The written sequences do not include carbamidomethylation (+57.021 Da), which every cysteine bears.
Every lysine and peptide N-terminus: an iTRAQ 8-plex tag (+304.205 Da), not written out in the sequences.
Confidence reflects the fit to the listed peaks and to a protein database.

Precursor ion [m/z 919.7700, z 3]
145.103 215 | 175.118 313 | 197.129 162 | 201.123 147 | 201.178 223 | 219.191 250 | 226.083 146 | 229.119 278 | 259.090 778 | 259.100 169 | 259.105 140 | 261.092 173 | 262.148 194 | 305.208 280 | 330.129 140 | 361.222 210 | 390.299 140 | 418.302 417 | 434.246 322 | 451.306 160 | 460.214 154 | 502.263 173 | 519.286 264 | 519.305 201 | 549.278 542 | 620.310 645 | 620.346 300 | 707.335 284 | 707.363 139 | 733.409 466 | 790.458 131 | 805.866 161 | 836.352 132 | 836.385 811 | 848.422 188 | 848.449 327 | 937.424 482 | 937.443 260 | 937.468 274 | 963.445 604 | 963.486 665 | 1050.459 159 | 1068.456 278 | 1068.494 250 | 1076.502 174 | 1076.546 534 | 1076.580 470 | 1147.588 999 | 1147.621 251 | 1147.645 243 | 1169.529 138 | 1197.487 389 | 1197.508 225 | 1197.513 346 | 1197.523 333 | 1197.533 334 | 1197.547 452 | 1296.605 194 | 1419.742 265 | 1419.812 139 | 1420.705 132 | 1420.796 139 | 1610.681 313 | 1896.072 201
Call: EDASETMEVENAAIDDLTSAVSR (confident)
Matched intensity: 44%
Observed mass: 2756.288 Da
Residues the ladder does not order: E1-D2, E10-A12, S19-A20
Marked peaks:
mz,ion
175.118,y1
201.123,internal-EV-CO
229.119,internal-EV
262.148,y2
361.222,y3
502.263,y5-NH3
519.286,y5
549.278,b2
620.310,b3
620.346,y6
707.363,b4
733.409,y7
836.385,b5
848.449,y8
937.443,b6
963.486,y9
1050.459,b7-H2O
1068.494,b7
1076.546,y10
1147.588,y11
1169.529,a8
1197.523,b8
1296.605,b9

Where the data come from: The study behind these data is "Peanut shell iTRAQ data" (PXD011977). The sample under study is from Arachis hypogaea. Proteolysis: trypsin. These spectra were measured on TripleTOF 5600.